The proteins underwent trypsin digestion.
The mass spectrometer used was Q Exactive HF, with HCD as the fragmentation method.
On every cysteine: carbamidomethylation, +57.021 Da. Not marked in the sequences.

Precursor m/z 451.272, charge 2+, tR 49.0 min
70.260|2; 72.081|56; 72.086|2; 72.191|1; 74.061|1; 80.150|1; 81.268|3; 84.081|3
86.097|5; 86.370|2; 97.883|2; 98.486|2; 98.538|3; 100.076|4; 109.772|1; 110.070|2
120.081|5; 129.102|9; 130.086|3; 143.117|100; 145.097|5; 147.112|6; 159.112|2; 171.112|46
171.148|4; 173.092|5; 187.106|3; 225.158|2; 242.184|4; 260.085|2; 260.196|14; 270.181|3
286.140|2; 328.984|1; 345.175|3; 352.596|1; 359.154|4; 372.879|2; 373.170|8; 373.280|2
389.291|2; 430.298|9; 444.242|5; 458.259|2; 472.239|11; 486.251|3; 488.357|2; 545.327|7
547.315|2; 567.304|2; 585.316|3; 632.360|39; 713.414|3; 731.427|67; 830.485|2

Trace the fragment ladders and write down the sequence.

The precursor at m/z 451.272 with charge 2+ has a neutral mass of 900.529 Da.

y ions: C-terminus first, starting mass water plus a proton (19.018):
y1 147.112: +128.094 = K
y2 260.196: +113.084 = L/I
y3 373.280: +113.084 = L/I
y4 430.298: +57.018 = G
y5 545.327: +115.029 = maybe D
y6 632.360: +87.033 = S
y7 731.427: +99.067 = V
Spacing between the final y ion and MH+: 170.11 = a gap that could be A + V, or G + L/I

b ladder, read from the N-terminal end, beginning with a proton (1.007):
b2 171.112: +170.105 = a gap that could be A + V, or G + L/I
b3 270.181: +99.069 = V
b5 472.239: +202.058 = a gap that could be A + M, or D + S

What the steps support is <gap 170.105>VS<gap 115.029>GLLK; they leave the rest open. Mass does not tell L from I, so L stands for either.

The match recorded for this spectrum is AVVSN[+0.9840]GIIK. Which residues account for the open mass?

170.105 Da is AV, whose residues add up to 170.106.
115.029 Da is N[+0.9840], whose residues add up to 115.027.
Calculated mass 900.528 Da; observed 900.529 Da.

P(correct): 99%
Explained peaks:
147.112  y1
260.196  y2
373.280  y3
430.298  y4
545.327  y5
632.360  y6
731.427  y7
171.112  b2
270.181  b3
472.239  b5
129.102  y1-H2O
130.086  y1-NH3
713.414  y7-H2O
143.117  a2
242.184  a3
444.242  a5
159.112  int. VS-CO
187.106  int. VS
260.085  int. SN[+0.9840]G
286.140  int. N[+0.9840]GI
359.154  int. VSN[+0.9840]G
373.170  int. SN[+0.9840]GI
72.081  imm V
84.081  imm K-NH3
86.097  imm L/I